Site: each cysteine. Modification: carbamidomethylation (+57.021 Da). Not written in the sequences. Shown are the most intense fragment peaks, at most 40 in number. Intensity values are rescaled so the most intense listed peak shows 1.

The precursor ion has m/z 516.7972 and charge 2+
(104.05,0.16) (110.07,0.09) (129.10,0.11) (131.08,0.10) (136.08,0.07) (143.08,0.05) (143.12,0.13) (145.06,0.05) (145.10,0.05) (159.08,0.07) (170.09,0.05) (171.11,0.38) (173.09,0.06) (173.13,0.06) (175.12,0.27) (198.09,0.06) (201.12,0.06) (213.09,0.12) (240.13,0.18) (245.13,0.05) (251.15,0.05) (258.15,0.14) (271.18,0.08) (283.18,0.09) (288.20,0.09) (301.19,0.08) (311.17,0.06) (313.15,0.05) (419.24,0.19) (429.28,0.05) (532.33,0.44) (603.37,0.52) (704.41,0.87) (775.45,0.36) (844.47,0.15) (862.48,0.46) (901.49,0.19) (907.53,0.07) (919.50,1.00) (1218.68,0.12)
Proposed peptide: LGSATALMIR, probability 99%
Formula: C44H81N13O13S
Monoisotopic mass: 1031.5798 Da
Share of listed intensity explained: 84%
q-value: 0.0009
Protein: Small ribosomal subunit protein uS2m (MRPS2, Q9Y399)
Position in protein: 41-50
Measured neutral mass: 1031.580 Da
Order taken from the database: none
Fragment assignments: 175.12 y1, 288.20 y2, 419.24 y3, 532.33 y4, 603.37 y5, 704.41 y6, 775.45 y7, 862.48 y8, 919.50 y9, 171.11 b2, 258.15 b3, 271.18 y2-17, 844.47 y8-18, 901.49 y9-18, 240.13 b3-18, 311.17 b4-18, 143.12 a2, 131.08 int. SA-28, 145.06 int. GS, 145.10 int. AT-28, 159.08 int. SA, 173.09 int. AT, 245.13 int. LM, 104.05 imm M

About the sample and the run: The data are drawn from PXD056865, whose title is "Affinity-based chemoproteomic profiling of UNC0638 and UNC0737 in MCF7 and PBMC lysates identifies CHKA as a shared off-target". The sample originates from Homo sapiens. Conditions of this sample: strain: MCF7; material: whole cell lysate; extract: affinity pull-down on immobilised UNC0965 (biotinylated UNC0638). Digestion enzyme: trypsin. Spectra from Q Exactive. Processing: isotope clusters collapsed and converted to charge 1; other peaks left as measured.